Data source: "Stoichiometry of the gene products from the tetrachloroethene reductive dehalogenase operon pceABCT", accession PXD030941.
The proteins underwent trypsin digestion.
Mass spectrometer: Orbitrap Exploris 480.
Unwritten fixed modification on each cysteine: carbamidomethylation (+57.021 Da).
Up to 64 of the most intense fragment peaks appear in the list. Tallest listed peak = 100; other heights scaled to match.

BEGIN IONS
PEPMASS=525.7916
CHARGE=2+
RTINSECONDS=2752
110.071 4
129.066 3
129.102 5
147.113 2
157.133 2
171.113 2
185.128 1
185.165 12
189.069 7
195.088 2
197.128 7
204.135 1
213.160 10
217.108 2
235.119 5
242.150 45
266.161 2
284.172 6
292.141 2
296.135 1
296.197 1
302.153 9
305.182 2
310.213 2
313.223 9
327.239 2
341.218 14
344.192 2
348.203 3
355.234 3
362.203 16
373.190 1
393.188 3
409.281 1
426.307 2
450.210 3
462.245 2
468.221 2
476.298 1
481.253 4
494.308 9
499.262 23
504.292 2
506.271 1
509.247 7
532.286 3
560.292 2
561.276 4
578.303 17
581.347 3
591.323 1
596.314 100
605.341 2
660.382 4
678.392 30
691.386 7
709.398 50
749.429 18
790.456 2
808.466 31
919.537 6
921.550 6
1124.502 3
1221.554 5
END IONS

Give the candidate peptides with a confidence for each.
MGIAPSPIHK
Probability correct: 99%

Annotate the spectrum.
110.071  imm(H)
129.102  y1-H2O
147.113  y1
189.069  b2
266.161  y2-H2O
284.172  y2
302.153  b3
373.190  b4
476.298  y4-H2O
494.308  y4
660.382  y6-H2O
678.392  y6
749.429  y7
919.537  y9

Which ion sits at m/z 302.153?
Ion b3 is the peak at m/z 302.153: the first 3 residues (MGI), charge 1+.